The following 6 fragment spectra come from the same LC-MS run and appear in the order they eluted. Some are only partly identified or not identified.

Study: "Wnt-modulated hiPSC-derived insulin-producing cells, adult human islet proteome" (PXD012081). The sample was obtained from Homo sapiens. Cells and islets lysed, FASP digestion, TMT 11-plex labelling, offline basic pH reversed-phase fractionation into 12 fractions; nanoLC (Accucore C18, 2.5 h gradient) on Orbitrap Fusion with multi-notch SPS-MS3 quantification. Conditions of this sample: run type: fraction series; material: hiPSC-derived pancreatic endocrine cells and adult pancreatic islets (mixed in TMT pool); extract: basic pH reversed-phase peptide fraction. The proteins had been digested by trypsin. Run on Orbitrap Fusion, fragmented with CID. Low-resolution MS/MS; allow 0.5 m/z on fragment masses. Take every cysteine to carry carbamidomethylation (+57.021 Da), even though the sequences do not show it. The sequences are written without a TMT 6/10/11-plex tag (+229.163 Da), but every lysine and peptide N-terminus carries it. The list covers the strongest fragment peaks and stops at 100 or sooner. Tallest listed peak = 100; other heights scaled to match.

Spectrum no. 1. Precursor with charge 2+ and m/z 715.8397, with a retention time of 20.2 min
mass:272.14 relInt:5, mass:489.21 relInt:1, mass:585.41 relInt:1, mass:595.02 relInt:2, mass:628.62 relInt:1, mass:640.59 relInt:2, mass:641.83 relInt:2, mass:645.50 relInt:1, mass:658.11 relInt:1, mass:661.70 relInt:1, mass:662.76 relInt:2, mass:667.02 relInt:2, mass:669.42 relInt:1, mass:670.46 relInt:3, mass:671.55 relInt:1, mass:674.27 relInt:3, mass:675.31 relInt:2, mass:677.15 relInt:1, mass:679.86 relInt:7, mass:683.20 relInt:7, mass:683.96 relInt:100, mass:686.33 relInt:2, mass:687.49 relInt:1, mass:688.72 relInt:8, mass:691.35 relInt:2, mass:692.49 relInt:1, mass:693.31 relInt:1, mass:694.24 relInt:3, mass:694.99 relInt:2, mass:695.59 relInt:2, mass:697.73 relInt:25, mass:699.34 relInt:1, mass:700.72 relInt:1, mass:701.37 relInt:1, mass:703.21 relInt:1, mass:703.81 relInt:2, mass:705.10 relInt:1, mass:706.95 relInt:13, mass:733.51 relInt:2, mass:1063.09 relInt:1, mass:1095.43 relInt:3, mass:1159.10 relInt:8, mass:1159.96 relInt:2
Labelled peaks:
m/z 695.59: a4
m/z 706.95: prec-H2O^2
Top candidate: CVAYTGNNM[+15.9949]R - tentative

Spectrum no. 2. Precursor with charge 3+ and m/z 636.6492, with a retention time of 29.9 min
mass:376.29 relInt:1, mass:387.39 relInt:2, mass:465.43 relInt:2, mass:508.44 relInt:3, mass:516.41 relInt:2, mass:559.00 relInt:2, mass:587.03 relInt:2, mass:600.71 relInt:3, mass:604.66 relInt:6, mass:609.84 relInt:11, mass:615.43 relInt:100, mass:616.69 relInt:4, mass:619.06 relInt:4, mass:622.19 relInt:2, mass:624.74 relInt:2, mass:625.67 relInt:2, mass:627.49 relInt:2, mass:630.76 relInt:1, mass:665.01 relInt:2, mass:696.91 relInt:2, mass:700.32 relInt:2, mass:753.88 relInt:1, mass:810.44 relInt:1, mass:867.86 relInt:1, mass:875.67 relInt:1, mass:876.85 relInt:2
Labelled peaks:
m/z 387.39: b4^2
m/z 508.44: b6^2
Top candidate: EREEIETM[+15.9949]ENLNR - fairly confident
Molecular formula: C74[13C]4H131N22[15N]O30S
Bonds covered: 2 of 12
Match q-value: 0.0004

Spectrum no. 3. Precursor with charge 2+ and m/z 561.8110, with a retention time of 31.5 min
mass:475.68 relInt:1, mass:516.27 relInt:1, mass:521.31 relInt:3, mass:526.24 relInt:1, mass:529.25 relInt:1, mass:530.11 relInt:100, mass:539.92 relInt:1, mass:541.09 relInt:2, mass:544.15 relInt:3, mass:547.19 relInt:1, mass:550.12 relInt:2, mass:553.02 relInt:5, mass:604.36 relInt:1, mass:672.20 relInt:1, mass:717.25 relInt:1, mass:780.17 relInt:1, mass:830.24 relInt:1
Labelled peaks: no assignments
Top candidate: ILNM[+15.9949]SSGR - fairly confident
Molecular formula: C43[13C]4H84N13[15N]O15S
Bonds covered: 0 of 7
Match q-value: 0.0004

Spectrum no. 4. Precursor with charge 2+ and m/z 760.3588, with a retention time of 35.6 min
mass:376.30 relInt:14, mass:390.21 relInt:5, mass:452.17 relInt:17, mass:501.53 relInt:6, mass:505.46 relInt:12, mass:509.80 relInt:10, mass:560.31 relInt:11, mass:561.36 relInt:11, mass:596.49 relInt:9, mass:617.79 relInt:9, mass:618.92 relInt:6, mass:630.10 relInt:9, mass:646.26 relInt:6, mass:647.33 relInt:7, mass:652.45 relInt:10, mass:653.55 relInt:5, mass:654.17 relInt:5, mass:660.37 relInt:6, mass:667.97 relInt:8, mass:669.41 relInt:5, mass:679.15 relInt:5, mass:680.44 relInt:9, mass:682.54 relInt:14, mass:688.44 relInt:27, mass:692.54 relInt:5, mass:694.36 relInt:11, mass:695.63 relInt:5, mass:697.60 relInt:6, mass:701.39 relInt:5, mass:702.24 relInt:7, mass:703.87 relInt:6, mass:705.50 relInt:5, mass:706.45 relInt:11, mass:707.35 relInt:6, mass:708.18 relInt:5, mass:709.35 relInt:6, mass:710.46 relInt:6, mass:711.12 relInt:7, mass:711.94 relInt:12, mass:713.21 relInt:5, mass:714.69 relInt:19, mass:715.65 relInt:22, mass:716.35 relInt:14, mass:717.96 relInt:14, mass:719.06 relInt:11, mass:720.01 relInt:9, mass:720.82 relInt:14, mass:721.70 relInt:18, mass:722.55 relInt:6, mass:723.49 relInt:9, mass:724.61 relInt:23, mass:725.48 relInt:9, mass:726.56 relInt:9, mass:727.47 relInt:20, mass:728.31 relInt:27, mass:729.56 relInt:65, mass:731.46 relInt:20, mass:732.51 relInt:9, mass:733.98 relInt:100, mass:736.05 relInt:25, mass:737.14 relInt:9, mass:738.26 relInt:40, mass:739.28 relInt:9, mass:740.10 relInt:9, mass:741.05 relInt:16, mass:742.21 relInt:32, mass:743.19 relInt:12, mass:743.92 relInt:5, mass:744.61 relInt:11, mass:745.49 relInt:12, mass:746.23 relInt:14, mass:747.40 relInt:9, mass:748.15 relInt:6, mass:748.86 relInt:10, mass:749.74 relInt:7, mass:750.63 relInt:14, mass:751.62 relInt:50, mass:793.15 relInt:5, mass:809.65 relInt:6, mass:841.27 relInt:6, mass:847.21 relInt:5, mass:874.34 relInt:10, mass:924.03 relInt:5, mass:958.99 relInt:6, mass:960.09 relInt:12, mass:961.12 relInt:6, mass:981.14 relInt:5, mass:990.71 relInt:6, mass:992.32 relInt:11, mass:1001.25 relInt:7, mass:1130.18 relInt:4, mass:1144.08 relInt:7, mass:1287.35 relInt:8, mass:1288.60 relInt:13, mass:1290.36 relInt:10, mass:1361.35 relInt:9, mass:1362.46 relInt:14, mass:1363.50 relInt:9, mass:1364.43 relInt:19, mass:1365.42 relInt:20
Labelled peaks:
m/z 376.30: y1
m/z 596.49: y3
m/z 727.47: y4
m/z 390.21: b1
m/z 679.15: b3
m/z 793.15: b4
m/z 709.35: y4-H2O
m/z 751.62: prec-H2O^2
Top candidate: CECNMGYK - fairly confident
Molecular formula: C57[13C]8H104N14[15N]2O19S3
Bonds covered: 5 of 7
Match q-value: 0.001

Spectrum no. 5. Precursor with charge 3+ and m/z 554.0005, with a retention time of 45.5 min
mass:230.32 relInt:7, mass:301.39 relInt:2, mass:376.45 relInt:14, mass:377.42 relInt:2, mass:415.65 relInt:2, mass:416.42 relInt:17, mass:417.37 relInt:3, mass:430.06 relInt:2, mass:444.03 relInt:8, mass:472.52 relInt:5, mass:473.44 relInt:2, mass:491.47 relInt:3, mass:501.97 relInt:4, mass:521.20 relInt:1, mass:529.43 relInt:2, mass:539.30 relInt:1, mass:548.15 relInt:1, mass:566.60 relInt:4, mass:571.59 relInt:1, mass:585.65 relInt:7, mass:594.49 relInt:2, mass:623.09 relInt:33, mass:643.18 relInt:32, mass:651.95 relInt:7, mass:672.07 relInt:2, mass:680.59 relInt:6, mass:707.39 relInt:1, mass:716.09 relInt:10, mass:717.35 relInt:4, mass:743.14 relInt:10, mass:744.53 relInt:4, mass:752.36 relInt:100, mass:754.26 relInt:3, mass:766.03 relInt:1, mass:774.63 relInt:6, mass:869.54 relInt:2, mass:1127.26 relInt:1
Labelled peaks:
m/z 376.45: y1
m/z 491.47: y2
m/z 774.63: y5
m/z 566.60: y6^2
m/z 623.09: y7^2
m/z 680.59: y8^2
m/z 301.39: b1
m/z 416.42: b2
m/z 529.43: b3
m/z 444.03: b4^2
m/z 472.52: b5^2
m/z 585.65: b7^2
m/z 643.18: b8^2
m/z 377.42: y1 iso1
m/z 417.37: b2 iso1
Top candidate: ADIKGPEDK - confident
Molecular formula: C65[13C]12H129N14[15N]3O22
Bonds covered: 7 of 8
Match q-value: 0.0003

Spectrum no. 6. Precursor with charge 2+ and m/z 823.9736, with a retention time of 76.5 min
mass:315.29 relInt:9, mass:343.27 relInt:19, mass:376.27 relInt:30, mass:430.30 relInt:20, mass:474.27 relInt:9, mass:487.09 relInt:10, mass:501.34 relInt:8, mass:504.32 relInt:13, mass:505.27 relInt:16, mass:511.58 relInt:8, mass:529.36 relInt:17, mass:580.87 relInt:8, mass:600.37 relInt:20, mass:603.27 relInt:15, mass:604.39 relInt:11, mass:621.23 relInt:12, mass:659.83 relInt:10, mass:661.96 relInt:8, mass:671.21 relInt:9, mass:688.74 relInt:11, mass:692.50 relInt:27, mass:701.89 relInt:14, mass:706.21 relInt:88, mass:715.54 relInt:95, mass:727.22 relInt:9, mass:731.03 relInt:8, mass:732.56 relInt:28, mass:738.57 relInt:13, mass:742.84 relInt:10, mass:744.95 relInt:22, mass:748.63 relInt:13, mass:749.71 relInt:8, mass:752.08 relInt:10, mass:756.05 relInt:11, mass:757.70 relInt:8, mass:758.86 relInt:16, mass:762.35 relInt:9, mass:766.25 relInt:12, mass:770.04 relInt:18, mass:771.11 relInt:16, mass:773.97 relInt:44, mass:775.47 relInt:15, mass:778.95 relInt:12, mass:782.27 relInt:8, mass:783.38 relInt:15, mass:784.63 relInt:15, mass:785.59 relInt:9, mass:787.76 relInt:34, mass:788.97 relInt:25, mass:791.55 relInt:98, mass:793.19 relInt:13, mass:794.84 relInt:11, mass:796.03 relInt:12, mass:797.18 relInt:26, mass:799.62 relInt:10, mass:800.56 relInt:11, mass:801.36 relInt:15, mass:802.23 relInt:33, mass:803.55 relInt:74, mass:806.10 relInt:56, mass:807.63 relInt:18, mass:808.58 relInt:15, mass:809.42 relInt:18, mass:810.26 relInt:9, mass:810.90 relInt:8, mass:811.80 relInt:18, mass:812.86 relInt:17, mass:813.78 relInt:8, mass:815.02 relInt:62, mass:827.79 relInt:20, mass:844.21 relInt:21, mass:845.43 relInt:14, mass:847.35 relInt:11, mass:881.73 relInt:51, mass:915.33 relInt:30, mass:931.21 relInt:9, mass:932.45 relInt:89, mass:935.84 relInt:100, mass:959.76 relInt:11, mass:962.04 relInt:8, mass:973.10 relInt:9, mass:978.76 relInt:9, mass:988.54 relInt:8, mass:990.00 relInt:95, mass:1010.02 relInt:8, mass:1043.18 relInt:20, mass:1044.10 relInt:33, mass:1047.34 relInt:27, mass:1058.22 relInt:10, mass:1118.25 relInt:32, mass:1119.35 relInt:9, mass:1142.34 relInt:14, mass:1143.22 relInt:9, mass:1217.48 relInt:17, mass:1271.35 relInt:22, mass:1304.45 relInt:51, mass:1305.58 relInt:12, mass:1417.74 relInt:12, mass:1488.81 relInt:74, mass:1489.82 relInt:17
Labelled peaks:
m/z 376.27: y1
m/z 505.27: y2
m/z 932.45: y6
m/z 1304.45: y9
m/z 343.27: b1
m/z 802.23: b5
m/z 915.33: b6
m/z 1142.34: b8
m/z 1271.35: b9
m/z 815.02: prec-H2O^2
m/z 1143.22: b8 iso1
m/z 1305.58: y9 iso1
Top candidate: IQDESLINEK - fairly confident
Molecular formula: C66[13C]8H125N15[15N]2O24
Bonds covered: 6 of 9
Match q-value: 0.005